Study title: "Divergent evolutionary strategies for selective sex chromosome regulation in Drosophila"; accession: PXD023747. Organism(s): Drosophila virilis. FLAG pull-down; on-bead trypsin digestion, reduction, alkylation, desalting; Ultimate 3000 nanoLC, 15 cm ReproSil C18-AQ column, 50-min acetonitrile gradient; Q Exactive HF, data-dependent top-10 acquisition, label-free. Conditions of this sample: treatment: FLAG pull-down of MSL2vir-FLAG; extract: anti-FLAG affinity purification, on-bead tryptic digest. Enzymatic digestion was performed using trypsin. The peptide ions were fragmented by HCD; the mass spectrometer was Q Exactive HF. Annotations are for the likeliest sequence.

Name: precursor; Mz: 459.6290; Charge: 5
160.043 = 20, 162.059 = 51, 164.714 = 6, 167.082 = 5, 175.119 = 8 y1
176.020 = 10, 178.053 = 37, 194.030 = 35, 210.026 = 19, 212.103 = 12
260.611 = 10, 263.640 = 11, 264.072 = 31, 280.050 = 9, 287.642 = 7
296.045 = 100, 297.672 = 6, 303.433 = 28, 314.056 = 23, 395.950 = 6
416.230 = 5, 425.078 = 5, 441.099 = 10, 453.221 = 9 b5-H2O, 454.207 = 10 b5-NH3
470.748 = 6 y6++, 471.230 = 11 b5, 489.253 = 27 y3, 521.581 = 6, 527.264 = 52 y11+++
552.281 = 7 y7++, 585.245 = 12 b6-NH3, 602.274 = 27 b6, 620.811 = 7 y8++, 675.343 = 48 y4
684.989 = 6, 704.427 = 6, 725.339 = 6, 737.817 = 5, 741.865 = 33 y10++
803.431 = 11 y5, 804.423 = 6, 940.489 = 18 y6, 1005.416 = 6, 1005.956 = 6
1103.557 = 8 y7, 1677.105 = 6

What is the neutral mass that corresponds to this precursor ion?
It is 2293.109 Da, since (m/z − 1.00728) × 5 gives that value.

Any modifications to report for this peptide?
No.

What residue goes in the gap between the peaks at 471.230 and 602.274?
Measured gap 131.044 versus residue mass 131.040: a match to methionine (M).

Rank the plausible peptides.
GKGNNMIPNQHYHKWWQR
Certainty: 99%
Competing matches: n/a

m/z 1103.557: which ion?
m/z 1103.557 is identified as y7, representing the last 7 residues (YHKWWQR), charge 1+.